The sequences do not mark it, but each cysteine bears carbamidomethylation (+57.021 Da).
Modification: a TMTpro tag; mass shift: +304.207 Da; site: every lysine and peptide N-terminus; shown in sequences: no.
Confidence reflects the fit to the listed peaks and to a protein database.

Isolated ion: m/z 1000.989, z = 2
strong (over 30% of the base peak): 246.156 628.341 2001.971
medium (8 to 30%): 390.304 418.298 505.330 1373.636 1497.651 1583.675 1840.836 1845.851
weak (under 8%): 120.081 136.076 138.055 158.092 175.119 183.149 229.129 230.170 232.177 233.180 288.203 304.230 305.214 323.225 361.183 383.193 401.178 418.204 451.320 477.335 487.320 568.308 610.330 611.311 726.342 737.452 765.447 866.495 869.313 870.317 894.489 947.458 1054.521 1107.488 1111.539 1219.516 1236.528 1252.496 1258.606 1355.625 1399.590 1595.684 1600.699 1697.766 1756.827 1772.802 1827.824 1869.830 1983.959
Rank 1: LSPYECGFDPLGDAR
Confidence: 0.99
Mods: only the fixed ones
Formula: C82[13C]7H134N20[15N]2O28S
Theoretical neutral mass: 1999.9634 Da
Bond coverage: 13 of 14
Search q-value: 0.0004
Source protein: NADH-ubiquinone oxidoreductase chain 3 (R9UCV3)
Location: 33-47
Organism: Python bivittatus
Observed mass: 1999.963 Da
Order taken from the database: P10-L11
Matched peaks: 120.08: F immonium | 136.08: Y immonium | 158.09: y1-NH3 | 175.12: y1 | 229.13: y2-NH3 | 246.16: y2 | 305.21: tag ion | 361.18: y3 | 383.19: int(DPLG) | 390.30: a1 | 401.18: y4-NH3 | 418.20: y4 | 418.30: b1 | 477.34: a2 | 487.32: b2-H2O | 505.33: b2 | 610.33: y6-H2O | 611.31: y6-NH3 | 628.34: y6 | 726.34: y7-NH3 | 737.45: a4 | 765.45: b4 | 866.50: a5 | 894.49: b5 | 947.46: y9 | 1054.52: b6 | 1107.49: y10 | 1111.54: b7 | 1236.53: y11 | 1258.61: b8 | 1355.63: b9-H2O | 1373.64: b9 | 1399.59: y12 | 1583.68: y14

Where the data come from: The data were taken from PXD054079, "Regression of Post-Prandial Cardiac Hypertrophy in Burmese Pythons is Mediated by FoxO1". The biological material was derived from Python bivittatus. The sample: material: heart ventricle tissue; mixed: pooled feeding timepoints (TMT multiplex). Proteolysis was carried out with trypsin. Measurements were performed with Q Exactive HF-X as the instrument. Fragments with a clear isotope pattern were recalculated as singly charged ions.